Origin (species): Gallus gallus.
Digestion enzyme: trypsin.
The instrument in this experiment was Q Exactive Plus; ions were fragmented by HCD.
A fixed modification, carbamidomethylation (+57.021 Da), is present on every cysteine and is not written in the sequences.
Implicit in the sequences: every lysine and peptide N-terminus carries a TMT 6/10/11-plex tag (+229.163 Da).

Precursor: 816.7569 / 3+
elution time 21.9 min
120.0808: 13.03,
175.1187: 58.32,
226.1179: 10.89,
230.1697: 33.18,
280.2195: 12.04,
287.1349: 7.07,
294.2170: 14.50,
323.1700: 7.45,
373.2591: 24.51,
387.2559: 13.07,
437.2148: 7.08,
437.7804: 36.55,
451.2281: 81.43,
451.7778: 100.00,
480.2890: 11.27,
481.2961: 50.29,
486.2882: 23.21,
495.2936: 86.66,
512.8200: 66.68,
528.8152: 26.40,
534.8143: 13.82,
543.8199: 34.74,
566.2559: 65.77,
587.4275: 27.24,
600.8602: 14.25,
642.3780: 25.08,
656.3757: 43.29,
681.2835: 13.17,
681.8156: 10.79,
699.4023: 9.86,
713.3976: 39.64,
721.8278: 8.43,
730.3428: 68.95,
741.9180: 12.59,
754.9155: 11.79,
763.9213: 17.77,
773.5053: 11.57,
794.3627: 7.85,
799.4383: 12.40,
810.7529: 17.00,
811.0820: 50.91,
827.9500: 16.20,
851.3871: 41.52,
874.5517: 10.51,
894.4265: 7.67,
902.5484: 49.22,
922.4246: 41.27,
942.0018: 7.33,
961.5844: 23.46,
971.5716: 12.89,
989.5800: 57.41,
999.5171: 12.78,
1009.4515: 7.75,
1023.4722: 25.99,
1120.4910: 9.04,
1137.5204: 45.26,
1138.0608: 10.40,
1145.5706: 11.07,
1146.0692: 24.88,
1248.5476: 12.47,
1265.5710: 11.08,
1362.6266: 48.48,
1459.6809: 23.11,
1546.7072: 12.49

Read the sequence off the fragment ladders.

The neutral mass is 2447.249 Da for the 3+ precursor at m/z 816.7569.

y ions: C-terminus first, starting mass water plus a proton (19.018):
y1 175.1187: +156.1009 = R
y3 451.2281: +276.1094 = a gap (could be E + F, in either order)
y4 566.2559: +115.0278 = D
y5 681.2835: +115.0276 = D
y6 794.3627: +113.0792 = L/I
y7 851.3871: +57.0244 = G
y8 922.4246: +71.0375 = A
y9 1023.4722: +101.0476 = T
y10 1137.5204: +114.0482 = N
y11 1265.5710: +128.0506 = Q
y12 1362.6266: +97.0556 = P
y13 1459.6809: +97.0543 = P
y14 1546.7072: +87.0263 = S
Last y -> MH+ (whole peptide): 901.55 = a gap of unknown composition

b series | from N-terminus | start H+ (1.007):
b1 587.4275: +586.4202 = K(+229.16) with the terminal +229.16
b2 773.5053: +186.0778 = W
b3 902.5484: +129.0431 = E
b4 989.5800: +87.0316 = S

These singly charged ions give only part of the sequence: KWESPPQNTAGLDD[276.1094 Da]R. Read L as L or I.

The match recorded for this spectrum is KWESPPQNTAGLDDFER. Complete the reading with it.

The gap of 276.1094 is FE, calculated 276.111.
Total: 2447.249 Da calculated, 2447.249 Da from the precursor.

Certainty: very strong
Peak labels: 175.12 [y1] | 451.23 [y3] | 226.12 [y3++] | 566.26 [y4] | 681.28 [y5] | 794.36 [y6] | 851.39 [y7] | 922.42 [y8] | 1023.47 [y9] | 1137.52 [y10] | 1265.57 [y11] | 1362.63 [y12] | 681.82 [y12++] | 1459.68 [y13] | 730.34 [y13++] | 1546.71 [y14] | 587.43 [b1] | 294.22 [b1++] | 773.51 [b2] | 387.26 [b2++] | 902.55 [b3] | 451.78 [b3++] | 989.58 [b4] | 495.29 [b4++] | 543.82 [b5++] | 656.38 [b7++] | 713.40 [b8++] | 763.92 [b9++] | 799.44 [b10++] | 827.95 [b11++] | 942.00 [b13++] | 999.52 [b14++] | 287.13 [y2-NH3] | 1120.49 [y10-NH3] | 1248.55 [y11-NH3] | 721.83 [y13-NH3++] | 971.57 [b4-H2O] | 486.29 [b4-H2O++] | 534.81 [b5-H2O++] | 754.92 [b9-H2O++] | 874.55 [a3] | 961.58 [a4] | 810.75 [parent-H2O+++] | 811.08 [parent-NH3+++] | 323.17 [int(PPQ)] | 437.21 [int(PPQN)] | 120.08 [imm. F] | 230.17 [whole tag]